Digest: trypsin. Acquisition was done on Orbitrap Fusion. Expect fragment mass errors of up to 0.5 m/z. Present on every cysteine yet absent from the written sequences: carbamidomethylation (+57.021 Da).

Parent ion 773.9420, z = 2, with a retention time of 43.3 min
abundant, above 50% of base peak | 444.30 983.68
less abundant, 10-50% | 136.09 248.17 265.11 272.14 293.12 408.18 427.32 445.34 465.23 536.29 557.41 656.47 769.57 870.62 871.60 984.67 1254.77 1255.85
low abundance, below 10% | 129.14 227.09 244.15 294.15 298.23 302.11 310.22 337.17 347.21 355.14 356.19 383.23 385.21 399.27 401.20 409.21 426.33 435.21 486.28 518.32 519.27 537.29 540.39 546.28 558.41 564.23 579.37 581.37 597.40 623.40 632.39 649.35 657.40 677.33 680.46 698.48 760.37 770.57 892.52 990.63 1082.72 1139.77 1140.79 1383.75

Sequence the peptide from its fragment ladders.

The neutral mass calculated from the precursor m/z 773.9420 and charge 2+ is 1545.869 Da.

In the y series, reading runs from the C-terminus and begins at water plus a proton (19.018):
y2 248.17: +229.15 = possibly D + N, or K/Q + T
y3 347.21: +99.04 = V
y4 444.30: +97.09 = P
y5 557.41: +113.11 = L/I
y6 656.47: +99.06 = V
y7 769.57: +113.10 = L/I
y8 870.62: +101.05 = T
y9 983.68: +113.06 = L/I
y10 1082.72: +99.04 = V
y11 1139.77: +57.05 = G
y12 1254.77: +115.00 = D
What remains between the final y ion and the whole peptide (MH+)? 292.11 = possibly E + Y

b-ion series, N-terminus onward, starting at 1.007 (a proton):
b2 293.12: +292.11 = possibly E + Y
b3 408.18: +115.06 = D
b4 465.23: +57.05 = G
b5 564.23: +99.00 = V
b6 677.33: +113.10 = L/I
b? 990.63: +313.30 = an open gap

That gives [292.11]DGVLTLVLPV[229.15]; these steps do not settle the rest. Mass does not tell L from I, so L stands for either.

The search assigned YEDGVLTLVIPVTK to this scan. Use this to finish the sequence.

YE weighs 292.106, for the gap of 292.11.
TK weighs 229.143, for the gap of 229.15.
Peptide mass: 1545.865 Da (calculated).

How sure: confident, 99%
Ion assignments:
* 444.30 = y4
* 983.68 = y9
* 870.62 = y8
* 265.11 = a2
* 984.67 = y9 M+1
* 293.12 = b2
* 536.29 = a5
* 1254.77 = y12
* 656.47 = y6
* 557.41 = y5
* 769.57 = y7
* 871.60 = y8 M+1
* 408.18 = b3
* 445.34 = y4 M+1
* 248.17 = y2
* 1255.85 = y12 M+1
* 427.32 = y4-NH3
* 465.23 = b4
* 564.23 = b5
* 760.37 = b7-H2O
* 347.21 = y3
* 1139.77 = y11
* 770.57 = y7 M+1
* 1082.72 = y10
* 1140.79 = y11 M+1
* 540.39 = y5-NH3
* 558.41 = y5 M+1
* 677.33 = b6
* 409.21 = b3 M+1
* 426.33 = y4-H2O
* 649.35 = a6
* 657.40 = y6 M+1
* 546.28 = b5-H2O
* 129.14 = y1-H2O
* 990.63 = b9
* 385.21 = y7²⁺